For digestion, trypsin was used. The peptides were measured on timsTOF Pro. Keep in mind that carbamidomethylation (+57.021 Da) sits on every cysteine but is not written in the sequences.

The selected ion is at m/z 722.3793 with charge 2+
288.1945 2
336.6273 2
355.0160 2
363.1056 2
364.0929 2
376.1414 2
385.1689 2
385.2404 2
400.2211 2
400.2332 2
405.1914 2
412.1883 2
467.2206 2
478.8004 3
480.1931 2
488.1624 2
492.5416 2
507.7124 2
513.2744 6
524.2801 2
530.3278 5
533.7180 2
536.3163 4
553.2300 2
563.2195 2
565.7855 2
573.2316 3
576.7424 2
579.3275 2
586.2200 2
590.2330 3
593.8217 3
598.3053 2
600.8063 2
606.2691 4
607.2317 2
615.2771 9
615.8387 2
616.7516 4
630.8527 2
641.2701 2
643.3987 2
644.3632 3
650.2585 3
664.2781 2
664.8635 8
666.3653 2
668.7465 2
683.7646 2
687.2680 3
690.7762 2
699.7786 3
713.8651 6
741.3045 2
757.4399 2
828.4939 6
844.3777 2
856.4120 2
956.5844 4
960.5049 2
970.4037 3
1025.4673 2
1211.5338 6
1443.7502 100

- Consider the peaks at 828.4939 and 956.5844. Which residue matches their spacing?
  The difference is 128.0905, which corresponds to lysine (K), residue mass 128.0950.

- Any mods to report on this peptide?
  The answer is no.

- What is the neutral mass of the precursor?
  1442.744 Da, the result of (m/z minus 1.00728) times 2.

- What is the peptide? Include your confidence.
  DAADDKNAILEIR
Probability: 99%

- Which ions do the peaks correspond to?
  530.3278 = y4; 828.4939 = y7; 956.5844 = y8; 478.8004 = y8 2+; 536.3163 = y9 2+; 593.8217 = y10 2+; 664.8635 = y12 2+; 488.1624 = b5; 400.2211 = y3-NH3; 713.8651 = prec-NH3 2+; 1443.7502 = prec

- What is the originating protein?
  Peptide chain release factor 1 (prfA, Q57B22), residues 105 to 117.